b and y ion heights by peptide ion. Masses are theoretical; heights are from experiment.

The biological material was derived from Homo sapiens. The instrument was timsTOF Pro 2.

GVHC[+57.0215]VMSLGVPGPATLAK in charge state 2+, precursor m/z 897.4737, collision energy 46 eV
(294.16 33%) (b3)
(432.28 40%) (y4)
(454.19 64%) (b4)
(553.26 76%) (b5)
(600.37 28%) (y6)
(657.39 42%) (y7)
(684.30 56%) (b6)
(754.45 100%) (y8)
(771.33 40%) (b7)
(853.51 23%) (y9)
(884.41 29%) (b8)
(910.54 38%) (y10)
(941.43 60%) (b9)
(1023.62 15%) (y11)
(1040.50 12%) (b10)
(1110.65 24%) (y12)
(1194.58 29%) (b12)

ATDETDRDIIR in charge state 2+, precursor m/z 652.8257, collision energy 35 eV
(288.20 62%) (y2)
(401.29 100%) (y3)
(417.16 83%) (b4)
(516.31 14%) (y4)
(518.21 59%) (b5)
(672.42 52%) (y5)
(789.34 72%) (b7)
(904.36 72%) (b8)
(1017.45 50%) (b9)
(1130.53 68%) (b10)

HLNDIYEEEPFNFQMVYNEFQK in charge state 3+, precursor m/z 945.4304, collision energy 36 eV
(422.24 73%) (y3)
(480.22 35%) (b4)
(529.75 74%) (y8 2+)
(593.30 45%) (b5)
(665.33 23%) (y5)
(667.32 73%) (y10 2+)
(756.37 73%) (b6)
(824.87 41%) (b13 2+)
(828.39 63%) (y6)
(846.40 84%) (y13 2+)
(885.41 40%) (b7)
(910.92 13%) (y14 2+)
(927.46 42%) (y7)
(1003.95 58%) (b16 2+)
(1014.45 77%) (b8)
(1058.50 36%) (y8)
(1085.48 100%) (b17 2+)
(1143.50 61%) (b9)
(1186.56 56%) (y9)
(1387.62 36%) (b11)
(1501.66 27%) (b12)
(1648.73 31%) (b13)

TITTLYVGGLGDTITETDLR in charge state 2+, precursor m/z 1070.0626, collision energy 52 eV
(288.20 39%) (y2)
(316.19 60%) (b3)
(403.23 54%) (y3)
(504.28 36%) (y4)
(530.32 100%) (b5)
(693.38 21%) (b6)
(734.37 38%) (y6)
(792.45 41%) (b7)
(906.49 27%) (b9)
(948.50 27%) (y8)
(1063.53 27%) (y9)
(1120.55 47%) (y10)
(1233.63 31%) (y11)
(1290.65 54%) (y12)
(1347.68 55%) (y13)
(1446.74 25%) (y14)

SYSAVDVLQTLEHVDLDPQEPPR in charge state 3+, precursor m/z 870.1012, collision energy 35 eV
(338.13 26%) (b3)
(362.19 26%) (y6 2+)
(369.22 36%) (y3)
(409.17 39%) (b4)
(498.27 7%) (y4)
(508.24 22%) (b5)
(623.27 36%) (b6)
(626.33 13%) (y5)
(722.34 41%) (b7)
(722.36 16%) (b13 2+)
(723.38 98%) (y6)
(772.89 36%) (y13 2+)
(823.41 48%) (y14 2+)
(835.42 13%) (b8)
(838.41 26%) (y7)
(887.44 28%) (y15 2+)
(943.46 12%) (b17 2+)
(943.98 58%) (y16 2+)
(951.49 36%) (y8)
(963.48 41%) (b9)
(993.52 27%) (y17 2+)
(1051.03 100%) (y18 2+)
(1056.02 35%) (b19 2+)
(1064.53 18%) (b10)
(1066.52 26%) (y9)
(1100.57 54%) (y19 2+)
(1120.54 18%) (b20 2+)
(1136.08 25%) (y20 2+)
(1165.58 22%) (y10)
(1179.60 24%) (y21 2+)
(1261.13 19%) (y22 2+)
(1306.65 14%) (b12)

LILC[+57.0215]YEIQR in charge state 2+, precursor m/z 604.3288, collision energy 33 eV
(416.26 100%) (y3)
(545.30 69%) (y4)
(708.37 90%) (y5)
(868.40 85%) (y6)
(981.48 75%) (y7)
(1094.57 30%) (y8)

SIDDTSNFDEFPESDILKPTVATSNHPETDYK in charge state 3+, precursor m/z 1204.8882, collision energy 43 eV
(310.18 67%) (y2)
(532.22 64%) (b5)
(733.30 48%) (b7)
(752.35 57%) (y6)
(780.37 84%) (y14 2+)
(880.37 68%) (b8)
(995.40 34%) (b9)
(1124.44 86%) (b10)
(1171.58 72%) (y21 2+)
(1191.53 100%) (y10)
(1211.57 65%) (b22 2+)
(1245.11 88%) (y22 2+)
(1262.56 89%) (y11)
(1440.68 8%) (y25 2+)
(1559.73 22%) (y14)

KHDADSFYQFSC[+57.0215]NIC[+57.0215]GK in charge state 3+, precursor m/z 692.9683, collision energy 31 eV
(364.16 31%) (y3)
(381.19 30%) (b3)
(452.23 29%) (b4)
(477.25 36%) (y4)
(482.71 52%) (b8 2+)
(493.22 100%) (y8 2+)
(546.74 53%) (b9 2+)
(557.24 18%) (y9 2+)
(567.25 39%) (b5)
(591.29 37%) (y5)
(620.28 43%) (b10 2+)
(638.78 29%) (y10 2+)
(654.28 59%) (b6)
(663.79 94%) (b11 2+)
(712.31 61%) (y11 2+)
(751.32 68%) (y6)
(801.35 50%) (b7)
(838.35 26%) (y7)
(964.42 60%) (b8)
(985.42 29%) (y8)
(1092.47 38%) (b9)
(1113.48 35%) (y9)

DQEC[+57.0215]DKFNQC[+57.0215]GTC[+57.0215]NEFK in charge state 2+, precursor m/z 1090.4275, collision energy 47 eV
(294.18 77%) (y2)
(537.27 64%) (y4)
(648.19 72%) (b5)
(697.30 79%) (y5)
(776.29 21%) (b6)
(798.35 55%) (y6)
(855.37 49%) (y7)
(923.36 100%) (b7)
(1037.40 80%) (b8)
(1143.46 28%) (y9)
(1165.46 51%) (b9)
(1257.50 20%) (y10)